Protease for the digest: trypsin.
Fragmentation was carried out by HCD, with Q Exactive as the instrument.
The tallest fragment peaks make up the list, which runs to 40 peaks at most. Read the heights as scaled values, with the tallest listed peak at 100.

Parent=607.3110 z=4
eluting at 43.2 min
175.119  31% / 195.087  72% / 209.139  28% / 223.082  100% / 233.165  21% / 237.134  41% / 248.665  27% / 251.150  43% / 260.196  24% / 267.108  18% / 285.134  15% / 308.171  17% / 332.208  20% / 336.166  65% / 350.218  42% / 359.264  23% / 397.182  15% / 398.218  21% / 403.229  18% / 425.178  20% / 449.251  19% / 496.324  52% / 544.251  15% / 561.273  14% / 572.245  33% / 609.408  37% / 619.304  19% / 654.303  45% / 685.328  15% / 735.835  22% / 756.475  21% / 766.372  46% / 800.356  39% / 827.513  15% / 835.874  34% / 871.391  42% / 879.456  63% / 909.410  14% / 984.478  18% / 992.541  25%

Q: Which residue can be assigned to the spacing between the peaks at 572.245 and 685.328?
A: The gap comes to 113.083. The residue that fits is leucine or isoleucine (L/I), residue mass 113.084.

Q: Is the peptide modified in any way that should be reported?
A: Modifications to report: none.

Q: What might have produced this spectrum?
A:
1) GTEHFLADIHGEYEAFLHVLK, probability 99%

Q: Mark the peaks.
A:
248.665: y4^2
260.196: y2
308.171: internal-IHG
350.218: internal-LHV
359.264: y3
397.182: a4
398.218: internal-HFL
425.178: b4
496.324: y4
544.251: a5
561.273: b10^2
572.245: b5
609.408: y5
654.303: b12^2
685.328: b6
735.835: b13^2
756.475: y6
800.356: b14^2
827.513: y7
835.874: b15^2
871.391: b8
909.410: b16^2
984.478: b9